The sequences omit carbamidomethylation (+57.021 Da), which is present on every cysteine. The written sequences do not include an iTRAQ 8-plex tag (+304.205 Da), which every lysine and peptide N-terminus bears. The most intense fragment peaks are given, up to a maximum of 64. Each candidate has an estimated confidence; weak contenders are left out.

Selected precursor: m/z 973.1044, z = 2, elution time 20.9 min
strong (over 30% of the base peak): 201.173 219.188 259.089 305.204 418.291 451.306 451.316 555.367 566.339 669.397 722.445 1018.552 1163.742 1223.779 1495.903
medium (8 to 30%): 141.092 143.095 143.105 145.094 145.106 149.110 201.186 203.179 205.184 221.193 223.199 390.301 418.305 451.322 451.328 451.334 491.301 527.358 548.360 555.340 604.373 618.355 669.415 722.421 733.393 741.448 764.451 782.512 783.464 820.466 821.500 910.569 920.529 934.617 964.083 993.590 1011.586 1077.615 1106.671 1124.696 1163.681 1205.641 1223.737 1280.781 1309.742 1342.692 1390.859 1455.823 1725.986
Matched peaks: y1 +K = 451.316, y2 +D = 566.339, y4 +GV = 722.445, y5 +V = 821.500, y8 +ATL = 1106.671, y9 +G = 1163.681, y12^2 +HNI = 764.451, b1 +I = 418.291, b3 +HN = 669.397, b7 = 1011.586, b9 +LV = 1223.737, b10 +G = 1280.781, b7-18 = 993.590, a1 = 390.301, a2 = 527.358, parent-18^2 = 964.083
Likeliest peptide: IHNIGATLVGVDK
Assignment confidence: confident
Competing matches: nothing close
Formula: C73[13C]14H149N23[15N]2O24; Monoisotopic mass: 1944.1618 Da; Matched intensity: 29%; Bond coverage: 10 of 12; Neutral mass: 1944.194 Da

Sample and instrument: This sample is of Arachis hypogaea origin. Recorded for this sample: run type: fraction series; material: shell; extract: high-pH reversed-phase peptide fraction; itraq channels: mixed treatment conditions. The proteins underwent trypsin digestion. Tandem mass spectra were obtained on TripleTOF 5600.